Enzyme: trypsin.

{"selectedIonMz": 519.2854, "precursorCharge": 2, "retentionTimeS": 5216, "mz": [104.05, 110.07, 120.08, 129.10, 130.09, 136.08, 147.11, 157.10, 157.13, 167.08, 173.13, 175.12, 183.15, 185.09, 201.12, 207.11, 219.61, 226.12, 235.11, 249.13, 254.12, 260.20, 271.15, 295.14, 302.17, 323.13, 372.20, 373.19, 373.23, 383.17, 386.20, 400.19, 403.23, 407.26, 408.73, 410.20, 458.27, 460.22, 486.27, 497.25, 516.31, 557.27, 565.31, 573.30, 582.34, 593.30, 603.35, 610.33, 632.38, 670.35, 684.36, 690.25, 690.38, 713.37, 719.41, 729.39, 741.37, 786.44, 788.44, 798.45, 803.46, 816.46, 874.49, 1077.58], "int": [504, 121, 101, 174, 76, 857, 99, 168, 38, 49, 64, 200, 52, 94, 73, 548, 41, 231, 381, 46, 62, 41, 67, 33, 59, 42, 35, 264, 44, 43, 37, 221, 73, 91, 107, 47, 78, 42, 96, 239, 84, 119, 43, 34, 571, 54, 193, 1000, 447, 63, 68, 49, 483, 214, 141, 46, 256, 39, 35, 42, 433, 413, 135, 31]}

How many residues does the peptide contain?
It contains 9 residues.

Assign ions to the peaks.
175.12 y1+ +R; 403.23 y3+ +VE; 516.31 y4+ +L; 603.35 y5+ +S; 690.38 y6+ +S; 803.46 y7+ +L; 874.49 y8+ +A; 235.11 b2+ +YA; 386.20 y3-NH3+; 786.44 y7-NH3+; 207.11 a2+; 136.08 imm. Y

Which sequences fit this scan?
YALSSLVER (99%)

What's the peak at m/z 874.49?
m/z 874.49 is y8+: the last 8 residues (ALSSLVER), charge 1+.

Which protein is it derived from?
Ammonium transporter Rh type A (Rhag, Q9QUT0), residues 265 to 273.